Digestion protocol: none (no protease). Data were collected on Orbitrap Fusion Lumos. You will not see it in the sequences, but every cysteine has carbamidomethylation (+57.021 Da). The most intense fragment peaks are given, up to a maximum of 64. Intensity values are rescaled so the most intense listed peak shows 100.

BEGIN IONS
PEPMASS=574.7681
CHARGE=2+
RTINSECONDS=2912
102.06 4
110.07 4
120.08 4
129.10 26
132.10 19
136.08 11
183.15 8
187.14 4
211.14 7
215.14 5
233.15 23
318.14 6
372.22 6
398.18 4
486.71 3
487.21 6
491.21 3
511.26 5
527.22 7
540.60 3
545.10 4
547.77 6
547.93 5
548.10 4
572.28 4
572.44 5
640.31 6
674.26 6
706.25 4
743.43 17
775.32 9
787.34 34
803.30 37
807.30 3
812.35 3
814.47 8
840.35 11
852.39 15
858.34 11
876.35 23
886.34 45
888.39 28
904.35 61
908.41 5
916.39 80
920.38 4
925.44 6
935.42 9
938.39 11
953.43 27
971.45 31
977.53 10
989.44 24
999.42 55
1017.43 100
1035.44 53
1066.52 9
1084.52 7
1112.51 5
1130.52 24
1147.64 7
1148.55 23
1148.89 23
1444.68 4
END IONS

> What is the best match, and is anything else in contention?
LPYHEM[+15.9949]ETL (prob. 0.99)

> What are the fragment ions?
1017.43 is b(8), 916.39 is b(7), 999.42 is b(8)-H2O, 1035.44 is y(8), 803.30 is int. PYHEM[+15.9949]E, 787.34 is b(6), 971.45 is y(8)-CH4SO, 888.39 is a(7), 953.43 is b(8)-CH4SO, 989.44 is a(8), 233.15 is y(2), 132.10 is y(1), 852.39 is b(7)-CH4SO, 938.39 is y(7), 136.08 is imm(Y), 775.32 is y(6), 183.15 is a(2), 527.22 is int. PYHE, 211.14 is b(2), 640.31 is b(5), 674.26 is int. PYHEM[+15.9949], 511.26 is b(4), 215.14 is y(2)-H2O, 920.38 is y(7)-H2O, 110.07 is imm(H), 398.18 is int. PYH, 102.06 is imm(E), 491.21 is y(4)-H2O

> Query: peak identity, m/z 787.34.
The peak at m/z 787.34 belongs to b(6), i.e. the first 6 residues (LPYHEM), charge 1+.

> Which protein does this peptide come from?
T-cell surface protein tactile (CD96, P40200), residues 577 to 585.

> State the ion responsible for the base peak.
m/z: 1017.43 | Ion: b(8) | Description: the first 8 residues (LPYHEMET), charge 1+